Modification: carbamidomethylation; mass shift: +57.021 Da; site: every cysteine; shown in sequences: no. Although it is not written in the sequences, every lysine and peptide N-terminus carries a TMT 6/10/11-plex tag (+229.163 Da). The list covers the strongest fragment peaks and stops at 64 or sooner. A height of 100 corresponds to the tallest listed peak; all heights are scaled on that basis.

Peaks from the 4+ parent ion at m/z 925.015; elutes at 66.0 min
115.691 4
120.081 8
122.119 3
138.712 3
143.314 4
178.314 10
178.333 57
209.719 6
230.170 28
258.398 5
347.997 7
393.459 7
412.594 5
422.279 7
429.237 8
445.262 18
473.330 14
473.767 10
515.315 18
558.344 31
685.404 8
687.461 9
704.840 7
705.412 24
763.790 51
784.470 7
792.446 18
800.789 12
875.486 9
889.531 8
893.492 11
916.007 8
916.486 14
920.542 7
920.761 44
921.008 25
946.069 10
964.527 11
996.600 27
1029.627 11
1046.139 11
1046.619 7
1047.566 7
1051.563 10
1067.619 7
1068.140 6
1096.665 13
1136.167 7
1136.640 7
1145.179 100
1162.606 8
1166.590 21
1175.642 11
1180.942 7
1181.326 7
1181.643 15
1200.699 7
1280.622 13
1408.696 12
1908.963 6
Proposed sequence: SQIFSTASDNQPTVTIKVYEGERPLTK
Reliability: 99%
Chemical formula: C156[13C]12H273N38[15N]3O51 | Theoretical neutral mass: 3696.0343 Da | Matched intensity: 66% | Backbone bonds with an ion: 18 of 26 | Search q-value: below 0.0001 | Protein: Endoplasmic reticulum chaperone BiP (HSPA5, P11021) | Species: Homo sapiens | Neutral mass: 3696.031 Da | Residues whose order the peaks leave open: S1-Q2, K17-E20, G21-E22, P24-K27
Peak identities:
115.691 4 "n/a"
120.081 8 "immonium F"
122.119 3 "n/a"
138.712 3 "n/a"
143.314 4 "n/a"
178.314 10 "n/a"
178.333 57 "n/a"
209.719 6 "n/a"
230.170 28 "intact tag"
258.398 5 "n/a"
347.997 7 "n/a"
393.459 7 "n/a"
412.594 5 "n/a"
422.279 7 "y5^2"
429.237 8 "n/a"
445.262 18 "b2"
473.330 14 "n/a"
473.767 10 "n/a"
515.315 18 "y7^2"
558.344 31 "b3"
685.404 8 "n/a"
687.461 9 "y4"
704.840 7 "n/a"
705.412 24 "b4"
763.790 51 "y16^3"
784.470 7 "n/a"
792.446 18 "b5"
800.789 12 "n/a"
875.486 9 "b6-H2O"
889.531 8 "y11^2"
893.492 11 "b6"
916.007 8 "n/a"
916.486 14 "n/a"
920.542 7 "n/a"
920.761 44 "parent-NH3^4"
921.008 25 "parent-NH3^4 M+1"
946.069 10 "y12^2"
964.527 11 "b7"
996.600 27 "y13^2"
1029.627 11 "y7"
1046.139 11 "y14^2"
1046.619 7 "n/a"
1047.566 7 "n/a"
1051.563 10 "b8"
1067.619 7 "n/a"
1068.140 6 "n/a"
1096.665 13 "y15^2"
1136.167 7 "y16-H2O^2"
1136.640 7 "n/a"
1145.179 100 "y16^2"
1162.606 8 "n/a"
1166.590 21 "b9"
1175.642 11 "n/a"
1180.942 7 "n/a"
1181.326 7 "n/a"
1181.643 15 "n/a"
1200.699 7 "y17-NH3^2"
1280.622 13 "b10"
1408.696 12 "b11"
1908.963 6 "n/a"

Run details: The sample analysed here came from Homo sapiens. Conditions of this sample: material: cultured cells. Digestion enzyme: trypsin. The instrument in this experiment was Orbitrap Fusion Lumos; ions were fragmented by HCD.